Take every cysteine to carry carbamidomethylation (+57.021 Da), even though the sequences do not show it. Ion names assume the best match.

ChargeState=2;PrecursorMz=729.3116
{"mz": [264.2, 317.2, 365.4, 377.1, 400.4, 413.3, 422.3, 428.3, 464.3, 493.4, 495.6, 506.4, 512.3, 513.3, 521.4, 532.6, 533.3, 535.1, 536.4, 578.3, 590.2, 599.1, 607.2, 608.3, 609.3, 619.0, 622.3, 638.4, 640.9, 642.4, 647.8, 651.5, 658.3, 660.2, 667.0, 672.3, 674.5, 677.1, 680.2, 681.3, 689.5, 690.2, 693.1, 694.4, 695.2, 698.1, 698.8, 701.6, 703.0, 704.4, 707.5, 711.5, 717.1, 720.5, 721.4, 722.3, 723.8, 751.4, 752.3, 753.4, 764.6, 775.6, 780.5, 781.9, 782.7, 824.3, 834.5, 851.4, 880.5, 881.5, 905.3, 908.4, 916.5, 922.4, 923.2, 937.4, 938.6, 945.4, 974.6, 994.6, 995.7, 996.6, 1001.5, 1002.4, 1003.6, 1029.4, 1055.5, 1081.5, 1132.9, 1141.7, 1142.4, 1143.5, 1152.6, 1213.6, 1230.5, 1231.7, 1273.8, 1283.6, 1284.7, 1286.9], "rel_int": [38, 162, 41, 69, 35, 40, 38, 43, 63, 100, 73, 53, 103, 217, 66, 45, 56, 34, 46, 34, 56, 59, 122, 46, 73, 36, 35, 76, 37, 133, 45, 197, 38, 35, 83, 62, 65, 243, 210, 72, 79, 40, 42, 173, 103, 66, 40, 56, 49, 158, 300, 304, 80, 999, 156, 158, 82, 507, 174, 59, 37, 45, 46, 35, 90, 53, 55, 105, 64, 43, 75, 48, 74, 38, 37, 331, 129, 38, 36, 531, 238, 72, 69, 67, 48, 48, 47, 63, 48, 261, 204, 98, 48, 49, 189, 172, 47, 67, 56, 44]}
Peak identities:
377.1 → y3 +AMR
506.4 → y4 +E
607.2 → y5 +T
694.4 → y6 +S
751.4 → y7 +G
880.5 → y8 +E
937.4 → y9 +G
994.6 → y10 +G
1141.7 → y11 +F
651.5 → y12++ +C
680.2 → y13++ +G
317.2 → b3 +VGC
464.3 → b4 +F
521.4 → b5 +G
578.3 → b6 +G
707.5 → b7 +E
851.4 → b9 +GS
1081.5 → b11 +TE
1152.6 → b12 +A
689.5 → b7-H2O
720.5 → parent-H2O++
608.3 → y5 isotope
752.3 → y7 isotope
881.5 → y8 isotope
938.6 → y9 isotope
995.7 → y10 isotope
Suggested sequence: VGCFGGEGSTEAMR [0.99]
Mods: only the fixed ones
Calculated monoisotopic mass: 1456.6075 Da
Precursor mass error: +0.8 ppm
Share of listed intensity explained: 48%
Bonds covered: 12 of 13
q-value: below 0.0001
Neutral mass: 1456.609 Da
Residues whose order the peaks leave open: M13-R14

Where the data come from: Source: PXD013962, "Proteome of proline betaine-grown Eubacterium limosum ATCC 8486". The sample was taken from Eubacterium limosum. Experimental condition: strain: ATCC 8486; material: cells; medium: defined medium with 50 mM proline betaine; treatment: growth substrate proline betaine. Protease used: trypsin. Instrument of acquisition: Orbitrap Fusion. Fragments were measured at unit resolution, so match them within 0.5 m/z.